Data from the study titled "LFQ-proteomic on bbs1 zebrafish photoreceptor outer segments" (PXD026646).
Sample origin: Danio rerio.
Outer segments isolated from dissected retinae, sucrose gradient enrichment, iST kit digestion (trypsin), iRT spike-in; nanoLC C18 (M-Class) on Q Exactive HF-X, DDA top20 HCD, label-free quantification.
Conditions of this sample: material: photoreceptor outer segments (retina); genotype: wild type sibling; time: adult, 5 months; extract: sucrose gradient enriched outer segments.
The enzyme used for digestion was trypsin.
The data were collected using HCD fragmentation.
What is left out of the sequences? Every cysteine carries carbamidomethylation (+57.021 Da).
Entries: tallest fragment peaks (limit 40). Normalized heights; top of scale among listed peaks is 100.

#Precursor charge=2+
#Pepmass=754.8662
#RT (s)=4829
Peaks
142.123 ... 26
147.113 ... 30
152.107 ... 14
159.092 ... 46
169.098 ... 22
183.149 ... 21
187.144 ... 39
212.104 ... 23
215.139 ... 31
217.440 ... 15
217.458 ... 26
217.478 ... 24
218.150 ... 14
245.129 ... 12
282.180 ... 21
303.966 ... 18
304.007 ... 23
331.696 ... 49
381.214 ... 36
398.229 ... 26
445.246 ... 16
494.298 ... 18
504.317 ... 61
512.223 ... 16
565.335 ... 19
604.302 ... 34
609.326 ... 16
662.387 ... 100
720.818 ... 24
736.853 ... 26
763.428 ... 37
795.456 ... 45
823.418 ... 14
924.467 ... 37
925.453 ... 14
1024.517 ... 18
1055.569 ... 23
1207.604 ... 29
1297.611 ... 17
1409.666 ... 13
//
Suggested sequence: VSDPWTVDLGEYK
Chance of being right: 0.99
Monoisotopic mass: 1507.7195 Da
Share of listed intensity explained: 22%
Bonds covered: 6 of 12
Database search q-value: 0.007
Protein: Glutathione hydrolase 5 proenzyme (ggt5b, A0AA52K7H2)
Assigned peaks:
147.113 y1
159.092 imm. W
169.098 b2-H2O
604.302 y10++
609.326 y5
823.418 y7
924.467 y8
1207.604 y10
1409.666 y12